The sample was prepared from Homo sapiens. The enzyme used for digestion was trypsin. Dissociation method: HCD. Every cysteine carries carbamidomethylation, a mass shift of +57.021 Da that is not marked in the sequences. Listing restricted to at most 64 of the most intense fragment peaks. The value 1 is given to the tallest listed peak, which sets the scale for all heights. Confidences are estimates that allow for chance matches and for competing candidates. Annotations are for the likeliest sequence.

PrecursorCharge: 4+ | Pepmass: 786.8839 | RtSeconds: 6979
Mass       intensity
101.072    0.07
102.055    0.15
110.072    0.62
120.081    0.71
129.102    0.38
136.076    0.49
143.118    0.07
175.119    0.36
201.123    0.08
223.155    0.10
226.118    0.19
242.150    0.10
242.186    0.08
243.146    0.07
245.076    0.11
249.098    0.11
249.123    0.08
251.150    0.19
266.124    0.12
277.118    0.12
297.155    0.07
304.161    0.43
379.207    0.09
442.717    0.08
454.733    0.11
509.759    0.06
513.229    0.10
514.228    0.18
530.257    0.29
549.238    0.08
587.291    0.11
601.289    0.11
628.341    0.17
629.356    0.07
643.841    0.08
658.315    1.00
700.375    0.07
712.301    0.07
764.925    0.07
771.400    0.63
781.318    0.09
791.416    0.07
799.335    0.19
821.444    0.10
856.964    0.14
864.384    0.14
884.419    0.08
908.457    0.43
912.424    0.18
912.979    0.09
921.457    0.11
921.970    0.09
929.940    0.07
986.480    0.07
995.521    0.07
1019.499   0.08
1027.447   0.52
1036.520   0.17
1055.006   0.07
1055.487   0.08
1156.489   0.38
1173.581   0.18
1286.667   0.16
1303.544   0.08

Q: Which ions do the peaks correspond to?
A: 175.119: y1 +R; 304.161: y2 +E; 530.257: y4 +PE; 601.289: y5 +A; 658.315: y6 +G; 771.400: y7 +L; 908.457: y8 +H; 454.733: y8²⁺; 1036.520: y9 +Q; 1173.581: y10 +H; 587.291: y10²⁺; 1286.667: y11 +L; 700.375: y12²⁺ +I; 821.444: y14²⁺ +NK; 856.964: y15²⁺ +A; 549.238: b5; 712.301: b6 +Y; 799.335: b7 +S; 912.424: b8 +L; 1027.447: b9 +D; 514.228: b9²⁺; 1156.489: b10 +E; 929.940: b16²⁺; 986.480: b17²⁺ +L; 1055.006: b18²⁺ +H; 513.229: y4-NH3; 1019.499: y9-NH3; 509.759: y9-H2O²⁺; 912.979: y16-NH3²⁺; 781.318: b7-H2O; 864.384: b15-H2O²⁺; 201.123: internal SL; 223.155: internal LH-CO; 226.118: internal GAP; 242.150: internal LGA; 242.186: internal KI; 243.146: internal NK; 245.076: internal DE; 249.123: internal EF-CO; 251.150: internal LH; 266.124: internal HQ; 277.118: internal EF; 379.207: internal LHQ; 101.072: imm(Q); 102.055: imm(E); 110.072: imm(H); 120.081: imm(F); 136.076: imm(Y)

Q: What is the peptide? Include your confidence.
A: YGGRDYSLDEFEANKILHQHLGAPEER (almost certain)